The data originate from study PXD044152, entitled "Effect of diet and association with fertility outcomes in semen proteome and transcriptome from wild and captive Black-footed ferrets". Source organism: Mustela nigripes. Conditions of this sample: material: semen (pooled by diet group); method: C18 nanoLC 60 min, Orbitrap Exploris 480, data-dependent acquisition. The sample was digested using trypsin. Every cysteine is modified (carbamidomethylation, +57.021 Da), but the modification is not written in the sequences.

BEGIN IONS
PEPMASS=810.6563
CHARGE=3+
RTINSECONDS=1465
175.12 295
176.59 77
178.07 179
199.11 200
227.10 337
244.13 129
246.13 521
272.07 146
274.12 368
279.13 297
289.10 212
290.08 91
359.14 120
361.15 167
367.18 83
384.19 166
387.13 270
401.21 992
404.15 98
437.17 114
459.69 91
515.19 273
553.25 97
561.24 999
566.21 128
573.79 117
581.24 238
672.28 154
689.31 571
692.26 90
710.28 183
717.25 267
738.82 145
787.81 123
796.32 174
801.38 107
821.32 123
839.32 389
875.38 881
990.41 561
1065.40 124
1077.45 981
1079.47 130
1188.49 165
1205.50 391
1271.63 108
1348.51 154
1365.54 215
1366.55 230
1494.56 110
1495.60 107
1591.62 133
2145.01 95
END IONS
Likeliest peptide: CLSGYEEPECQSDWQCPER (very strong, 99%)
Mods: only the fixed ones
Share of listed intensity explained: 81%
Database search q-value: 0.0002
Fragment annotation: {"561.24": "y4", "401.21": "y3", "1077.45": "y8", "875.38": "y6", "689.31": "y5", "990.41": "y7", "246.13": "a2", "1205.50": "y9", "839.32": "b7", "274.12": "b2", "227.10": "EP internal", "175.12": "y1", "515.19": "PECQ internal", "387.13": "PEC internal", "717.25": "PECQSD internal", "581.24": "b5", "1366.55": "y10 iso1", "1365.54": "y10", "289.10": "CQ internal", "199.11": "EP-CO internal", "710.28": "b6", "796.32": "y12++", "361.15": "b3", "384.19": "y3-NH3", "672.28": "y5-NH3", "1348.51": "y10-NH3", "1591.62": "y12", "821.32": "b7-H2O", "787.81": "y12-NH3++", "437.17": "SGYE internal", "1494.56": "y11", "692.26": "b6-H2O"}